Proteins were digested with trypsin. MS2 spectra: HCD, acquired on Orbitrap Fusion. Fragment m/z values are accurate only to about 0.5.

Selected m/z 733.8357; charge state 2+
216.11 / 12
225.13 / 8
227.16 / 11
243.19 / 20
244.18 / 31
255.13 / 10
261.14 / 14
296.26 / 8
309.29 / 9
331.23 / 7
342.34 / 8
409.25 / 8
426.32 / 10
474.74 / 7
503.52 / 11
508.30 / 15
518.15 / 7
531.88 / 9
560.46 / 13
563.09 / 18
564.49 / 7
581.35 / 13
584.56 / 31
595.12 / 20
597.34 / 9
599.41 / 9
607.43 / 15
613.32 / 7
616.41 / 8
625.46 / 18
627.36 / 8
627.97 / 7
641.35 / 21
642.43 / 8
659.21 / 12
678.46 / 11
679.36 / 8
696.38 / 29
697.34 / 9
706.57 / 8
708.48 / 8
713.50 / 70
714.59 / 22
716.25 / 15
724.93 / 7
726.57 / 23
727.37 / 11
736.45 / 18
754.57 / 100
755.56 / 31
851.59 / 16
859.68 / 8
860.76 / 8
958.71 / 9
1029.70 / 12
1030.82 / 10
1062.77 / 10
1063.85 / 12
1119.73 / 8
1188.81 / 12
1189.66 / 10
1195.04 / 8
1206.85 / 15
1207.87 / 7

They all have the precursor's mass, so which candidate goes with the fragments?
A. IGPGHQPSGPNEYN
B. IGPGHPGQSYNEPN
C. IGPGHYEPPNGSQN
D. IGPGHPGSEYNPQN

C, that is, IGPGHYEPPNGSQN. Looking at matched b and y ions, we get 1 for A, 2 for B, 13 for C and 4 for D.

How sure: very high, 99%
Labelled peaks:
261.14  y2
616.41  y6
713.50  y7
625.46  b6
754.57  b7
851.59  b8
426.32  b8(2+)
1062.77  b10
531.88  b10(2+)
1119.73  b11
560.46  b11(2+)
1206.85  b12
243.19  y2-18
244.18  y2-17
331.23  y3-17
599.41  y6-17
607.43  b6-18
736.45  b7-18
724.93  parent-18(2+)
714.59  y7+i
755.56  b7+i
1207.87  b12+i